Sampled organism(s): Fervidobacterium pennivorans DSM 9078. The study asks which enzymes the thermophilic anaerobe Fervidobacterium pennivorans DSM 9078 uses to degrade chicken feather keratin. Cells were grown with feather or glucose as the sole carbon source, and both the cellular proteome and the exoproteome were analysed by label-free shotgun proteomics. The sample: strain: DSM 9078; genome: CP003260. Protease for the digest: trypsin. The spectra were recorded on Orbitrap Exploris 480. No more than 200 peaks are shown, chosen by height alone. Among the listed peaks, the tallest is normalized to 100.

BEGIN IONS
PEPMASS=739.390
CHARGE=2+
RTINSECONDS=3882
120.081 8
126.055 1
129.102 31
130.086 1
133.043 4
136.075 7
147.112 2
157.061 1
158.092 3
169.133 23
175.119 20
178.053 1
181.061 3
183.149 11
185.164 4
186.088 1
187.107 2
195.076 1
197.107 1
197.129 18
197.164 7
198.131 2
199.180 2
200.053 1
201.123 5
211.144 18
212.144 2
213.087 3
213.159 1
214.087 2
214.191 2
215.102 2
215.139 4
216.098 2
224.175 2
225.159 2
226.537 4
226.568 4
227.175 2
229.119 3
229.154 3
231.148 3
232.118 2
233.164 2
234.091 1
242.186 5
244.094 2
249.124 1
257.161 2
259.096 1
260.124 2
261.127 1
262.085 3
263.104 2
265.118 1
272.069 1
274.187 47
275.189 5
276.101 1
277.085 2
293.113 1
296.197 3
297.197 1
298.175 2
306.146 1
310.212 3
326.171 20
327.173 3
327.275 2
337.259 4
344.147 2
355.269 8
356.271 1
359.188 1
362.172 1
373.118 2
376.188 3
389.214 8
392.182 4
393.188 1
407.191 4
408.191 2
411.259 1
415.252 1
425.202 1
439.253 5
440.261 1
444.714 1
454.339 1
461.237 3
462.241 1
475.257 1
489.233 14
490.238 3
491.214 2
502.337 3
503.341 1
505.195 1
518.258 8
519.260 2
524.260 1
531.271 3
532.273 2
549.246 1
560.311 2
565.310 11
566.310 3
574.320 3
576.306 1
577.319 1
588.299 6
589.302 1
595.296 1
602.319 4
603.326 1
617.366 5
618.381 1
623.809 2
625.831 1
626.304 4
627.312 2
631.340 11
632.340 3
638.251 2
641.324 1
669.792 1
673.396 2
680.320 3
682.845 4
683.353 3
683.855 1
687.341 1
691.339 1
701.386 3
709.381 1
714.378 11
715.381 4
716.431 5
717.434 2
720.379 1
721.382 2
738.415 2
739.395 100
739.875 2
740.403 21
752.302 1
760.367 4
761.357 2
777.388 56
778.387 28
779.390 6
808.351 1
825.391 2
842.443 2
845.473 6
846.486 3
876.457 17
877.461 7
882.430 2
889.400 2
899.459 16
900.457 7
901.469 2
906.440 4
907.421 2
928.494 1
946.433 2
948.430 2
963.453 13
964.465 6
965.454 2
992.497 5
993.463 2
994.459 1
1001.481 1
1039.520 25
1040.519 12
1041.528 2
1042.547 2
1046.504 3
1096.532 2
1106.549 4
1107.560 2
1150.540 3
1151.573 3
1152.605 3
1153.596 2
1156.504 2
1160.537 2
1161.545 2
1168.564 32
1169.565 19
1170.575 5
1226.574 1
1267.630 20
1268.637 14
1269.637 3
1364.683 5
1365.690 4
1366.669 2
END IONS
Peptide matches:
1. IPVEYVPDQYVR (99%)
Modifications: none
Elemental formula: C69H104N16O20
Cleavages seen: 9 of 11
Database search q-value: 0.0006
Protein match: ABC-type dipeptide transport system, periplasmic component (Ferpe_1837, H9UEE5)
Position in protein: 216-227
Species: Fervidobacterium pennivorans
Measured neutral mass: 1476.765 Da
Peptide ends: one end was not made by the enzyme
Stretches of unproven order: P7-D8, Q9-Y10
Fragment annotation: imm. Y (136.075), y1-NH3 (158.092), internal PV-CO (169.133), y1 (175.119), a2 (183.149), internal PV (197.129), internal PV isotope (198.131), internal VE-CO (201.123), b2 (211.144), b2 isotope (212.144), internal PD (213.087), internal DQ-CO (216.098), internal VE (229.119), internal DQ (244.094), y2-NH3 (257.161), internal EY-CO (265.118), y2 (274.187), y2 isotope (275.189), internal EY (293.113), b3 (310.212), internal PVE (326.171), internal PVE isotope (327.173), internal VEY (392.182), internal VEY isotope (393.188), a4 (411.259), b4 (439.253), b4 isotope (440.261), internal PVEY (489.233), internal PVEY isotope (490.238), y4 (565.310), y4 isotope (566.310), a5 (574.320), internal PVEYV (588.299), internal PVEYV isotope (589.302), b5 (602.319), b5 isotope (603.326), a6 (673.396), y11++ (682.845), b6 (701.386), y6-NH3 (760.367), y6 (777.388), y6 isotope (778.387), y6 2nd isotope (779.390), y7 (876.457), y7 isotope (877.461), y8 (1039.520), y8 isotope (1040.519), y8 2nd isotope (1041.528), y9 (1168.564), y9 isotope (1169.565), y9 2nd isotope (1170.575), y10 (1267.630), y10 isotope (1268.637), y10 2nd isotope (1269.637), y11 (1364.683), y11 isotope (1365.690)